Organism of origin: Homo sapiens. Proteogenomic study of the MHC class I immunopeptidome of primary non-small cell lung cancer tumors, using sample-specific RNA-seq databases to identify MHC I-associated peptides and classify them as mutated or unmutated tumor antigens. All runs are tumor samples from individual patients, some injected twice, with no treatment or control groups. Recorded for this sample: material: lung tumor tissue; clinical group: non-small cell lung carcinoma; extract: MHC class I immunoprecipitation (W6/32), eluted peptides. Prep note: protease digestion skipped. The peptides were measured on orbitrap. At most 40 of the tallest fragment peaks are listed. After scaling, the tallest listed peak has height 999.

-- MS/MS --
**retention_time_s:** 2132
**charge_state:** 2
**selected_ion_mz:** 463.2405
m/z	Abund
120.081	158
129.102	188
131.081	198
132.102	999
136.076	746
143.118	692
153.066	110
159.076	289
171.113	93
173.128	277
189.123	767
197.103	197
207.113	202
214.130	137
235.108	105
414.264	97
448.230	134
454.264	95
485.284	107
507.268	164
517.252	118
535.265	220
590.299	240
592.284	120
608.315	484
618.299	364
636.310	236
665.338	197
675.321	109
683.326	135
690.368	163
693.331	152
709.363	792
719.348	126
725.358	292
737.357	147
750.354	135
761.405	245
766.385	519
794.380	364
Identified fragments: 132.102 [y1 +L], 189.123 [y2 +G], 214.130 [b2 +GR], 448.230 [b4 +FS], 535.265 [b5 +S], 636.310 [b6 +T], 737.357 [b7 +T], 794.380 [b8 +G], 171.113 [y2-H2O], 197.103 [b2-NH3], 517.252 [b5-H2O], 618.299 [b6-H2O], 719.348 [b7-H2O], 507.268 [a5], 608.315 [a6], 709.363 [a7], 766.385 [a8], 120.081 [immonium F]
Peptide candidates:
1. GRFSSTTGL - 99%
Calculated monoisotopic mass: 924.4665 Da
Error: -0.1 ppm
Matched intensity: 55%
Cleavages seen: 6 of 8
Measured neutral mass: 924.466 Da
Residues whose order the peaks leave open: G1-R2, F3-S4